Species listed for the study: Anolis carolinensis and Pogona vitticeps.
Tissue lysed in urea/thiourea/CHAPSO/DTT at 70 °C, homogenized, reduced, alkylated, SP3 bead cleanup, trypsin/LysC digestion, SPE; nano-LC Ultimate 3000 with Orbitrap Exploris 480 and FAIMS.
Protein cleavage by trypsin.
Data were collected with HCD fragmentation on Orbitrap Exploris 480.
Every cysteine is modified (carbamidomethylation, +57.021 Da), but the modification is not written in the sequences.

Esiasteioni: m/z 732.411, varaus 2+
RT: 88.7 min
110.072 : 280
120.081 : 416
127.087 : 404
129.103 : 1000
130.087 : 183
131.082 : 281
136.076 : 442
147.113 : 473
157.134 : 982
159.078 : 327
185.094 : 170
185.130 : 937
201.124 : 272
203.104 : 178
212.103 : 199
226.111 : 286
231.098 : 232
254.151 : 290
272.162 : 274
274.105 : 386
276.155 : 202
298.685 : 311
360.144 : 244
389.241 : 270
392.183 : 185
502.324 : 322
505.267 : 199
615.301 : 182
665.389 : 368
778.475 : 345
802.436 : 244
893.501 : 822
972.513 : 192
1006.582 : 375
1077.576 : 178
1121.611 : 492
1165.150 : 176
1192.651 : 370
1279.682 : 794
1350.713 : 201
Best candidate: LASADIDIYLLEK (confident)
Mods: none
Formula: C67H110N14O22
Calculated monoisotopic mass: 1462.7919 Da
Matched intensity: 73%
Cleavages seen: 12 of 12
Stretches of unproven order: none
Interpreted peaks: y1-H2O 129.103, y1-NH3 130.087, internal AS-CO 131.082, imm(Y) 136.076, y1 147.113, a2 157.134, internal AS 159.078, b2 185.130, b3-H2O 254.151, b3 272.162, internal SAD 274.105, y2 276.155, y3 389.241, internal DIY 392.183, y4 502.324, internal IDIY 505.267, y5 665.389, y6 778.475, y7 893.501, y8 1006.582, y9 1121.611, y10 1192.651, y11 1279.682, y12 1350.713